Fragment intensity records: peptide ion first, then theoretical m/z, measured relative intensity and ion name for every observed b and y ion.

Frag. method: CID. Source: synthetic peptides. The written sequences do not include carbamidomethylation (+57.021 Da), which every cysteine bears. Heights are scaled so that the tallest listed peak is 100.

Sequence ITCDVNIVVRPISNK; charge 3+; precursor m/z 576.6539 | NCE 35
215.139	7	b2
231.140	1	y4²⁺
261.156	1	y2
348.188	1	y3
375.170	2	b3
407.251	1	y7²⁺
456.785	4	y8²⁺
461.272	1	y4
490.197	4	b4
513.327	2	y9²⁺
558.325	17	y5
570.348	12	y10²⁺
589.265	1	b5
619.883	7	y11²⁺
634.345	1	b11²⁺
677.396	19	y12²⁺
703.308	1	b6
714.426	1	y6
734.403	2	b13²⁺
757.411	100	y13²⁺
791.424	1	b14²⁺
807.935	31	y14²⁺
813.494	6	y7
816.392	1	b7
912.562	1	y8
915.460	1	b8
1014.529	1	b9
1025.647	1	y9
1238.758	1	y11

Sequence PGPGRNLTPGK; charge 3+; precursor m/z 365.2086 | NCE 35
147.113	3	y1
151.097	1	y3²⁺
155.081	12	b2
201.621	1	y4²⁺
204.134	1	y2
233.132	1	b5²⁺
252.134	1	b3
258.163	1	y5²⁺
290.154	1	b6²⁺
301.187	14	y3
309.156	1	b4
346.696	3	b7²⁺
393.235	1	y7²⁺
397.219	1	b8²⁺
402.235	2	y4
421.746	4	y8²⁺
445.746	1	b9²⁺
470.272	65	y9²⁺
474.257	6	b10²⁺
498.783	100	y10²⁺
515.319	1	y5
579.300	1	b6
629.362	1	y6
692.384	1	b7
785.463	1	y7
793.432	1	b8
842.484	1	y8

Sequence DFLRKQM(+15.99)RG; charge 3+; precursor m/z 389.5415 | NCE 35
190.092	1	y3²⁺
232.140	1	y2
254.121	2	y4²⁺
263.103	5	b2
266.648	1	b4²⁺
318.168	3	y5²⁺
376.187	3	b3
379.176	4	y3
394.724	1	b6²⁺
396.219	9	y6²⁺
452.761	100	y7²⁺
507.234	3	y4
526.295	15	y8²⁺
532.288	2	b4
546.293	2	b8²⁺
635.329	1	y5
660.383	3	b5
788.441	1	b6
791.430	1	y6
904.515	1	y7

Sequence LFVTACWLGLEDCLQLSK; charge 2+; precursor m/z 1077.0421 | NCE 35
347.229	3	y3
360.228	1	b3
461.276	2	b4
475.287	5	y4
532.313	3	b5
553.282	1	y9²⁺
588.372	5	y5
638.334	1	y11²⁺
692.344	2	b6
731.374	3	y12²⁺
748.402	7	y6
811.389	3	y13²⁺
863.429	22	y7
878.423	9	b7
897.432	6	y15²⁺
946.966	8	y16²⁺
991.507	24	b8
992.472	46	y8
1020.500	4	y17²⁺
1048.528	9	b9
1105.556	15	y9
1161.613	11	b10
1162.577	100	y10
1275.661	30	y11
1290.655	9	b11
1405.682	3	b12
1461.741	17	y12
1565.713	4	b13
1621.771	15	y13
1678.797	4	b14
1692.808	6	y14
1793.856	3	y15
1806.855	5	b15
1892.924	1	y16
1919.939	5	b16

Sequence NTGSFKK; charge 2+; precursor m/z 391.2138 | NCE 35
147.113	9	y1
216.098	28	b2
255.158	8	y4²⁺
273.119	1	b3
275.208	2	y2
283.668	3	y5²⁺
318.161	1	b6²⁺
334.192	34	y6²⁺
360.151	12	b4
422.276	5	y3
507.220	3	b5
509.308	8	y4
566.330	100	y5
635.315	6	b6
667.377	12	y6

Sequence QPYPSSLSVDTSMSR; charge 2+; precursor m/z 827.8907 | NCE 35
262.151	5	y2
389.182	5	b3
393.191	5	y3
398.187	1	y7²⁺
480.223	16	y4
486.235	1	b4
498.245	1	y9²⁺
573.267	1	b5
581.271	25	y5
585.277	3	y11²⁺
633.803	100	y12²⁺
660.299	1	b6
696.298	57	y6
715.335	58	y13²⁺
763.861	4	y14²⁺
773.383	3	b7
795.367	30	y7
860.415	1	b8
882.399	98	y8
959.483	1	b9
995.483	27	y9
1074.510	5	b10
1082.515	22	y10
1169.547	5	y11
1262.590	1	b12
1266.599	24	y12
1393.630	1	b13
1429.663	4	y13
1480.662	1	b14
1526.716	1	y14

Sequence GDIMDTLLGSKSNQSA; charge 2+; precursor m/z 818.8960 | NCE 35
286.140	2	b3
305.146	2	y3
417.180	5	b4
419.188	5	y4
446.230	5	y9²⁺
506.221	9	y5
532.207	11	b5
553.296	3	y11²⁺
566.289	5	b11²⁺
609.805	6	b12²⁺
610.810	3	y12²⁺
633.255	16	b6
634.315	25	y6
666.827	12	b13²⁺
676.330	11	y13²⁺
721.348	41	y7
730.856	46	b14²⁺
746.339	41	b7
774.372	66	b15²⁺
778.369	100	y8
790.385	73	y15²⁺
859.423	47	b8
891.453	41	y9
916.444	13	b9
1003.477	18	b10
1004.537	20	y10
1105.585	11	y11
1131.571	14	b11
1218.604	10	b12
1220.612	11	y12
1332.646	13	b13
1351.652	2	y13
1460.705	2	b14
1464.736	1	y14
1579.763	1	y15

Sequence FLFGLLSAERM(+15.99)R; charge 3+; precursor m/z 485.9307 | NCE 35
175.119	1	y1
239.631	1	y3²⁺
261.160	11	b2
304.153	1	y4²⁺
322.154	1	y2
339.671	1	y5²⁺
383.187	1	y6²⁺
408.228	2	b3
439.729	3	y7²⁺
465.250	1	b4
478.255	1	y3
496.271	1	y8²⁺
524.782	12	y9²⁺
567.819	1	b10²⁺
578.334	1	b5
598.316	100	y10²⁺
607.298	1	y4
641.337	1	b11²⁺
654.858	4	y11²⁺
691.418	1	b6
765.367	1	y6
778.450	1	b7
978.529	1	b9

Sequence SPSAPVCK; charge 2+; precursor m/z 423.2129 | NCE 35
147.113	6	y1
185.092	39	b2
252.136	29	y4²⁺
272.124	13	b3
287.655	1	y5²⁺
307.143	15	y2
331.171	25	y6²⁺
343.161	30	b4
379.697	51	y7²⁺
406.212	43	y3
440.214	12	b5
503.265	100	y4
539.282	9	b6
574.302	26	y5
661.334	84	y6
699.313	7	b7
758.387	3	y7

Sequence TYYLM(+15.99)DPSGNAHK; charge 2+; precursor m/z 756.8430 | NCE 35
265.118	6	b2
284.172	3	y2
355.209	4	y3
413.196	1	y8²⁺
428.182	15	b3
469.252	3	y4
486.714	6	y9²⁺
526.273	3	y5
541.266	6	b4
543.256	8	y10²⁺
613.305	4	y6
624.788	35	y11²⁺
683.790	2	b12²⁺
688.301	6	b5
706.319	5	y12²⁺
710.358	100	y7
803.328	34	b6
825.385	31	y8
900.381	3	b7
972.420	22	y9
1085.504	17	y10
1158.477	1	b10
1248.568	8	y11
1366.573	5	b12

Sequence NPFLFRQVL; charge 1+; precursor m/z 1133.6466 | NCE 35
359.171	15	b3
359.229	15	y3
472.255	19	b4
515.330	9	y4
619.324	14	b5
662.398	9	y5
775.425	100	b6
775.482	100	y6
903.484	44	b7
922.551	33	y7
1002.552	83	b8
1019.604	30	y8